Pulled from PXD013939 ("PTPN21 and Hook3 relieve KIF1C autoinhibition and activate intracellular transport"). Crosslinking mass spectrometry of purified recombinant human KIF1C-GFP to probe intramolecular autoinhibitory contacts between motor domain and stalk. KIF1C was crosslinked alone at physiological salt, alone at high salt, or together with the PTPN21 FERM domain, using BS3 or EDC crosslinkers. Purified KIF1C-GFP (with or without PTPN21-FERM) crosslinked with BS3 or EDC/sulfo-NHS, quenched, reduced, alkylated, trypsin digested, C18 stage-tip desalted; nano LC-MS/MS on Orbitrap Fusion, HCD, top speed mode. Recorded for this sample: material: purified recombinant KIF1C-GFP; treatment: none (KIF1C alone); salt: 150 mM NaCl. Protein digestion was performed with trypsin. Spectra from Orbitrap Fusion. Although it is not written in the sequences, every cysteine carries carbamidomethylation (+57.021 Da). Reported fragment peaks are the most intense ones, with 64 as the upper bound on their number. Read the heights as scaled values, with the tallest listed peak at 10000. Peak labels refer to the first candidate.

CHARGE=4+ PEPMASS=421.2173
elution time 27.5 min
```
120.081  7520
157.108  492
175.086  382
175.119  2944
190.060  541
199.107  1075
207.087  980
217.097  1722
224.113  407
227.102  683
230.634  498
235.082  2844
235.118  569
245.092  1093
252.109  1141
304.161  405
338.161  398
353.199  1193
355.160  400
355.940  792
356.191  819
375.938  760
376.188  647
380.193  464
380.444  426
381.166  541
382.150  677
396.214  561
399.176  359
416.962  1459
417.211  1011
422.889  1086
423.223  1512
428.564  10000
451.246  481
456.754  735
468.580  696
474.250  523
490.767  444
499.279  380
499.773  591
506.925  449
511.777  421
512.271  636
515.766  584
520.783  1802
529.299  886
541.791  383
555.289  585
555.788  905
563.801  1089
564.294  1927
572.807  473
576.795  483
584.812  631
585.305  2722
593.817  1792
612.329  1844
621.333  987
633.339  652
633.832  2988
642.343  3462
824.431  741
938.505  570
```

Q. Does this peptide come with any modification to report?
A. The answer is no.

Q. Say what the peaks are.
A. 175.119 y(1) +R, 304.161 y(2) +E, 230.634 y(3)++ +R, 529.299 y(8)++, 353.199 y(8)+++, 593.817 y(9)++ +E, 396.214 y(9)+++, 642.343 y(10)++ +P, 428.564 y(10)+++, 474.250 y(11)+++ +H, 355.940 y(11)++++, 399.176 b(3) +FNH, 157.108 y(1)-H2O, 456.754 y(7)-NH3++, 520.783 y(8)-NH3++, 584.812 y(9)-H2O++, 585.305 y(9)-NH3++, 633.339 y(10)-H2O++, 633.832 y(10)-NH3++, 245.092 b(2)-NH3, 381.166 b(3)-H2O, 382.150 b(3)-NH3, 416.962 precursor-NH3++++, 199.107 int(PE-CO), 224.113 int(NH-CO), 227.102 int(PE), 235.118 int(HP), 252.109 int(NH), 355.160 int(PEQ), 120.081 immonium F, 356.191 y(11)++++ M+1, 417.211 precursor-NH3++++ M+1

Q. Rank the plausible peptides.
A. FNHPEQARLERER
How sure: 99%
Next best: none in contention